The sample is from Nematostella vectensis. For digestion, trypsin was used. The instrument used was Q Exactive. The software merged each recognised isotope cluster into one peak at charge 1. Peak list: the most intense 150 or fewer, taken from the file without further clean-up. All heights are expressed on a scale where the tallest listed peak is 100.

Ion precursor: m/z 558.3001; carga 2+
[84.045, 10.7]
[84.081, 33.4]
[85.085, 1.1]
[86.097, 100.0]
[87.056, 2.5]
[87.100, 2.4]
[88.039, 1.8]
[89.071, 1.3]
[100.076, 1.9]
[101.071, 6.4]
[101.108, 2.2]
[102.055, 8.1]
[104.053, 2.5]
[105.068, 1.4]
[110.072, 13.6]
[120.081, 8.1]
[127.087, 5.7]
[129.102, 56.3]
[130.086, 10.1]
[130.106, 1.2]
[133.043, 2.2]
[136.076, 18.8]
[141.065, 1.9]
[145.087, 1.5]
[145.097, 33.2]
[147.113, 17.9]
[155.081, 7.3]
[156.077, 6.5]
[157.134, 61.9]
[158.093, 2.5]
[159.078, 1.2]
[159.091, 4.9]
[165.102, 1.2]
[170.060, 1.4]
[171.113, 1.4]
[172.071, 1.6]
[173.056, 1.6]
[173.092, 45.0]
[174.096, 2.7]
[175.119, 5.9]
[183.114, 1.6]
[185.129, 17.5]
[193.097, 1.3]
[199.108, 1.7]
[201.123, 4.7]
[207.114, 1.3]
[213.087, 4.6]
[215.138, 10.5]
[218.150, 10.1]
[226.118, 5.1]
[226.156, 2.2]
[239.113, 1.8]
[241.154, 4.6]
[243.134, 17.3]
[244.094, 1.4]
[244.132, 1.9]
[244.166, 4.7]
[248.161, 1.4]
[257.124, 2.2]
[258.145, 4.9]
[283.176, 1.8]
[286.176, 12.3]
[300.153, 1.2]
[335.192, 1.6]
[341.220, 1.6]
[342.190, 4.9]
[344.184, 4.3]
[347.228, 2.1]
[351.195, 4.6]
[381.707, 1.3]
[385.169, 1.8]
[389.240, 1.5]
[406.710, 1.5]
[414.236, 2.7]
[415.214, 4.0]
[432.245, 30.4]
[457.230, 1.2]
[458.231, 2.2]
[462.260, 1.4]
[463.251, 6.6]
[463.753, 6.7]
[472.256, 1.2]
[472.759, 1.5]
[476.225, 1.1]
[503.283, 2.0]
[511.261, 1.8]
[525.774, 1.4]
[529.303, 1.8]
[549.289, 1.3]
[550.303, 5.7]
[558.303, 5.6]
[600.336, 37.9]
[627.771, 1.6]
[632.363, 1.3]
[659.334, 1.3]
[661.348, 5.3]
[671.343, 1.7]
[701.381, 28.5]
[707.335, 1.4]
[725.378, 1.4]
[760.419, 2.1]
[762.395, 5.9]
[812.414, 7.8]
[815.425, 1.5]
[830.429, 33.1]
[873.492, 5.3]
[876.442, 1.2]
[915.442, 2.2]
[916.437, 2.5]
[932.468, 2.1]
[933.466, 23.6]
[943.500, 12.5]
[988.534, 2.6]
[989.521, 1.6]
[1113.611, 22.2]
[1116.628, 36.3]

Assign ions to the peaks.
y1 = 147.113, y2 = 248.161, y3 = 335.192, y4 = 432.245, y5 = 503.283, y6 = 600.336, y7 = 701.381, y7^2 = 351.195, y8 = 830.429, y9 = 943.500, y9^2 = 472.256, b2 = 173.092, b3 = 286.176, b4 = 415.214, y1-18 = 129.102, y1-17 = 130.086, y4-18 = 414.236, y7-18^2 = 342.190, y8-18 = 812.414, y8-18^2 = 406.710, y9-18^2 = 463.251, b2-18 = 155.081, a2 = 145.097, precursor-18^2 = 549.289, precursor^2 = 558.303, internal-AI-28 = 157.134, internal-TP-28 = 171.113, internal-AI = 185.129, internal-TP = 199.108, internal-IE-28 = 215.138, internal-IE = 243.134, internal-IET = 344.184, imm(E-18) = 84.045, imm(K-17) = 84.081, imm(L/I) = 86.097, imm(K) = 101.108, imm(E) = 102.055, imm(K-17) 13C = 85.085, imm(L/I) 13C = 87.100, y1-18 13C = 130.106, b2 13C = 174.096, y9-18^2 13C = 463.753, y9^2 13C = 472.759

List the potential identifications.
* TAIETPAPSTK (99%)

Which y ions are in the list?
y1, y2, y3, y4, y5, y6, y7, y8 and y9.

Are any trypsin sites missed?
There are none.

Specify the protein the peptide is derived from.
Coatomer subunit gamma (NEMVEDRAFT_v1g186367, A7S6Q5), residues 597 to 607.

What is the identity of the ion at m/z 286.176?
The peak at m/z 286.176 is b3: the first 3 residues (TAI), charge 1+.